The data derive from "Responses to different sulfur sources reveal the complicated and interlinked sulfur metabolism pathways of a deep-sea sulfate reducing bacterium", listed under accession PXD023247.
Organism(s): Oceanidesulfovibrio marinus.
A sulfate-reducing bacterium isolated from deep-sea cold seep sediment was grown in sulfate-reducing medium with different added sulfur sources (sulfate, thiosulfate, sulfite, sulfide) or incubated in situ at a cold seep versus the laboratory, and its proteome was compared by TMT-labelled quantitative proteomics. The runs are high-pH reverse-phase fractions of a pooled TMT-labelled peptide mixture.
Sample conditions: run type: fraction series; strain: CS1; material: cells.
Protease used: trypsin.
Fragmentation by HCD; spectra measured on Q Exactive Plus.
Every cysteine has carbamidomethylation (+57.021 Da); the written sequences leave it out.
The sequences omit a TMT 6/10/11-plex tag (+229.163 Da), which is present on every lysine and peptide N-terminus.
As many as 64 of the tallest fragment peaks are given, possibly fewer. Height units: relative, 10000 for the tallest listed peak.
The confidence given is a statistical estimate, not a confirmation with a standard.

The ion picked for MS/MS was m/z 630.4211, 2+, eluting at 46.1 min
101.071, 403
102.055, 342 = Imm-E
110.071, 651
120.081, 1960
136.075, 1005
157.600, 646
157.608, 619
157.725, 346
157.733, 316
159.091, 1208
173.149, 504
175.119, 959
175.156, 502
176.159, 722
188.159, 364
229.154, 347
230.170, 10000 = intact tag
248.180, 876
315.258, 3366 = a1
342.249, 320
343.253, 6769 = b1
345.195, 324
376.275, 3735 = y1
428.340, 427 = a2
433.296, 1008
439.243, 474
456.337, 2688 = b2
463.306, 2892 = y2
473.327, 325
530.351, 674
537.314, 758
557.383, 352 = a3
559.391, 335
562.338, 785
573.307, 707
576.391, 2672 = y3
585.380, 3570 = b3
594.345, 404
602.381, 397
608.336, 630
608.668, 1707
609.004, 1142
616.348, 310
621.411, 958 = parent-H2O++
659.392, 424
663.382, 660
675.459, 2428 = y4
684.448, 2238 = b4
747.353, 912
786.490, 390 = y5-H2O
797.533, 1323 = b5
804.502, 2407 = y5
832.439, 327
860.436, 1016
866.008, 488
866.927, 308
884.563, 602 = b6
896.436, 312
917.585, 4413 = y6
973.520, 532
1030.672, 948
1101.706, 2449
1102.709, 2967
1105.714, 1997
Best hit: IIEVLSK, probability 99%
Mods: only the fixed ones
Monoisotopic mass: 1258.8266 Da
Error: +0.8 ppm
Intensity explained: 60%
Neutral mass: 1258.828 Da
Order taken from the database: none